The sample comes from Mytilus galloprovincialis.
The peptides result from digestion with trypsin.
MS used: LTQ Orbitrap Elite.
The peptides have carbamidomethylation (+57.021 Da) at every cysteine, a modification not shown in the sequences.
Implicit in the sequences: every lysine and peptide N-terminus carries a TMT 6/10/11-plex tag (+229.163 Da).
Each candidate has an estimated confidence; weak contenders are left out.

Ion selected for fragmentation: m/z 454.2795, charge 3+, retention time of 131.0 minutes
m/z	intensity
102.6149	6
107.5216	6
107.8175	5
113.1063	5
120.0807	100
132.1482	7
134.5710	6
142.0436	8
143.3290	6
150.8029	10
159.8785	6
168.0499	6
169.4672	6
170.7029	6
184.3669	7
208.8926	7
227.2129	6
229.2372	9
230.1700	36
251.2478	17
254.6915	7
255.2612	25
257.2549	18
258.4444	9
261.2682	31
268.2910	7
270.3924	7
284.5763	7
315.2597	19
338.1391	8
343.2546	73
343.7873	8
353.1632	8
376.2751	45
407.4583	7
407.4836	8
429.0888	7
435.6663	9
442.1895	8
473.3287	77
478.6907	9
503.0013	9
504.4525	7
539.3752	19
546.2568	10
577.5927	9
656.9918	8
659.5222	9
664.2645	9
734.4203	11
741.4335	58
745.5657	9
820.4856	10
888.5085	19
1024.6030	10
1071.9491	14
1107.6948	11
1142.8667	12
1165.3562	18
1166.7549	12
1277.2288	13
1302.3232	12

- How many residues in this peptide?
  It contains 8 residues.

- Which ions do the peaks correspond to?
  376.28: y1 +K
473.33: y2 +P
343.25: b1 +I
539.38: b3 +PV
741.43: b5 +SD
888.51: b6 +F
315.26: a1
546.26: internal PVSDF
120.08: Imm-F
230.17: tag ion

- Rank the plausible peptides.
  {"IPVSDFPK": "95%"}

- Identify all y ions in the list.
  y1 and y2.

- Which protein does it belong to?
  KH domain-containing, RNA-binding, signal transduction-associated protein 2 (MGAL_10B024109, A0A8B6BSC1), residues 119 to 126 (shared; other genes: 1).

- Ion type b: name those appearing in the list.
  b1, b3, b5 and b6.